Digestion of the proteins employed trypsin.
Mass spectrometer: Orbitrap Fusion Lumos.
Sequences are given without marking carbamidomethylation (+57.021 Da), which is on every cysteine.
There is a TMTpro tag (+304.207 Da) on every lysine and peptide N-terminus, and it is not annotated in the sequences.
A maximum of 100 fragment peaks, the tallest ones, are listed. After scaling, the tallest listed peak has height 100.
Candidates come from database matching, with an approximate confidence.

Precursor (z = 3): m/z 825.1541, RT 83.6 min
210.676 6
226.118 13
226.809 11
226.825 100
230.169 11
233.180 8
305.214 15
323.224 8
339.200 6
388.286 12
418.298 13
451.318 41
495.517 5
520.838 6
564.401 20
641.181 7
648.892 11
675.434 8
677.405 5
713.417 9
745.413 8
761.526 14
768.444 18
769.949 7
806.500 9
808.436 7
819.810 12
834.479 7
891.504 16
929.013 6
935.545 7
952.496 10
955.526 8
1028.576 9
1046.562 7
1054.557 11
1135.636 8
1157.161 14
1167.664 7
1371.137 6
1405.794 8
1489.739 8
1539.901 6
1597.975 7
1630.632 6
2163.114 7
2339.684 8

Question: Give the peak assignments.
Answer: y_1 451.318, y_2 564.401, y_4 806.500, y_5 935.545, y_9 1405.794, y_12++ 1028.576, b_1 418.298, b_6++ 648.892, b_7++ 713.417, b_8++ 769.949, b_9++ 834.479, b_10++ 891.504, b_11++ 955.526, y_3-NH3 675.434, cleaved tag 305.214

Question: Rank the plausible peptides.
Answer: LSMKVEELENQLK, probability 99%

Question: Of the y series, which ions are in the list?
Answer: y1, y2, y4, y5, y9 and y12.

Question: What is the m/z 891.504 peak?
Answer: The signal at m/z 891.504 is annotated b_10++: the first 10 residues (LSMKVEELEN), charge 2+.

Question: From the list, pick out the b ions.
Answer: b1, b6, b7, b8, b9, b10 and b11.

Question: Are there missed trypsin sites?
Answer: No cut occurred after K4, so the count is 1.